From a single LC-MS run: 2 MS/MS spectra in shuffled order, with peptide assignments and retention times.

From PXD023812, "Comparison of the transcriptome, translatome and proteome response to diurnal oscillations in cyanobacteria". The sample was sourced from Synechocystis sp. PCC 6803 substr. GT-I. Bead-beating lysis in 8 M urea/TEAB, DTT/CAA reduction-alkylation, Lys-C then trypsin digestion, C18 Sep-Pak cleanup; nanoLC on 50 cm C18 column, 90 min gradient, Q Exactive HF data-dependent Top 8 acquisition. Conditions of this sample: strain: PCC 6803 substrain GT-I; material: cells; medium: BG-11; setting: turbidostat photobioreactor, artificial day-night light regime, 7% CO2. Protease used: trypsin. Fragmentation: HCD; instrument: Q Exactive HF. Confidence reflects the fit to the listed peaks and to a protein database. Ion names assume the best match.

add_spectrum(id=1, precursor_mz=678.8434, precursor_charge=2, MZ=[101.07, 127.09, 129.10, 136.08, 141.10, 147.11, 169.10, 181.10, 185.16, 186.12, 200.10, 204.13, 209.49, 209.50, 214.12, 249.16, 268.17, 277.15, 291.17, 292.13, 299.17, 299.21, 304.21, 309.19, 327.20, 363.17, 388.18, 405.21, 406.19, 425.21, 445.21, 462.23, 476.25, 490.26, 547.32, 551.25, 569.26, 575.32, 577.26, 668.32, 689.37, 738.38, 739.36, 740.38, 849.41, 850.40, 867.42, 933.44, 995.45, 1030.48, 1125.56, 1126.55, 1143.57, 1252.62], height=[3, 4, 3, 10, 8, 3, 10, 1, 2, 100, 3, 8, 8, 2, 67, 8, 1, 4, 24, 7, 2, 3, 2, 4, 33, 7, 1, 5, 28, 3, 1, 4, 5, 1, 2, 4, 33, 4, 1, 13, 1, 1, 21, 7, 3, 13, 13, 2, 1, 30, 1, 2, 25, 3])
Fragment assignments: 147.11 is y1 +K; 204.13 is y2 +G; 291.17 is y3 +S; 406.19 is y4 +N(+0.98); 569.26 is y5 +Y; 668.32 is y6 +V; 739.36 is y7 +A; 867.42 is y8 +Q; 1030.48 is y9 +Y; 1143.57 is y10 +L; 214.12 is b2 +NV; 327.20 is b3 +L; 490.26 is b4 +Y; 689.37 is b6 +QA; 129.10 is y1-H2O; 388.18 is y4-H2O; 551.25 is y5-H2O; 849.41 is y8-H2O; 850.40 is y8-NH3; 425.21 is y8-H2O++; 1125.56 is y10-H2O; 1126.55 is y10-NH3; 309.19 is b3-H2O; 186.12 is a2; 299.21 is a3; 200.10 is int. QA; 249.16 is int. LY-CO; 277.15 is int. LY; 292.13 is int. YQ; 299.17 is int. QAV; 363.17 is int. YQA; 405.21 is int. LYQ; 462.23 is int. YQAV; 476.25 is int. LYQA; 101.07 is imm(Q); 136.08 is imm(Y)
Possible sequences:
#1 NVLYQAVYN(+0.98)SGK - 98%
Recorded at 37.8 min

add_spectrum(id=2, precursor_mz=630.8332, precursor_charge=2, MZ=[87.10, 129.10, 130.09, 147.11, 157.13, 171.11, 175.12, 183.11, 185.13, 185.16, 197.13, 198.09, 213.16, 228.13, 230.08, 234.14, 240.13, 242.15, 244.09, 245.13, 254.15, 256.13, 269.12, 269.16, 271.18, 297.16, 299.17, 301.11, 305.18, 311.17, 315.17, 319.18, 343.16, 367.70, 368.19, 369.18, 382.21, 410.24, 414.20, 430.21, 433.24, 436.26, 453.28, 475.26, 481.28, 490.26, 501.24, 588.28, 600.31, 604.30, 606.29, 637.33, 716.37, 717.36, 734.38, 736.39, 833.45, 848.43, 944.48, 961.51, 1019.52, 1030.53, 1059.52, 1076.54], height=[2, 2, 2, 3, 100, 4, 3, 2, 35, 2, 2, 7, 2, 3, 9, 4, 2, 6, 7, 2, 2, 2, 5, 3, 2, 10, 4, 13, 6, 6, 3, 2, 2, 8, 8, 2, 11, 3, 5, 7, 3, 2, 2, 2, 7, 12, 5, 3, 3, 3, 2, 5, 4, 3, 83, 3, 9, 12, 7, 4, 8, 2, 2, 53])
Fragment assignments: 147.11 is y1 +K; 234.14 is y2 +S; 305.18 is y3 +A; 433.24 is y4 +Q; 490.26 is y5 +G; 637.33 is y6 +F; 734.38 is y7 +P; 367.70 is y7++; 833.45 is y8 +V; 1019.52 is y10 +GT(+27.99); 1076.54 is y11 +G; 185.13 is b2 +AL; 242.15 is b3 +G; 299.17 is b4 +G; 129.10 is y1-H2O; 130.09 is y1-NH3; 716.37 is y7-H2O; 717.36 is y7-NH3; 944.48 is y9-H2O; 1059.52 is y11-NH3; 157.13 is a2; 271.18 is a4; 171.11 is int. LG; 197.13 is int. VP; 228.13 is int. LGG; 244.09 is int. GGT(+27.99); 245.13 is int. PF; 343.16 is int. GGT(+27.99)V; 430.21 is int. PFGQ; 501.24 is int. PFGQA; 588.28 is int. PFGQAS
Possible sequences:
#1 ALGGT(+27.99)VPFGQASK - 90%
Recorded at 39.0 min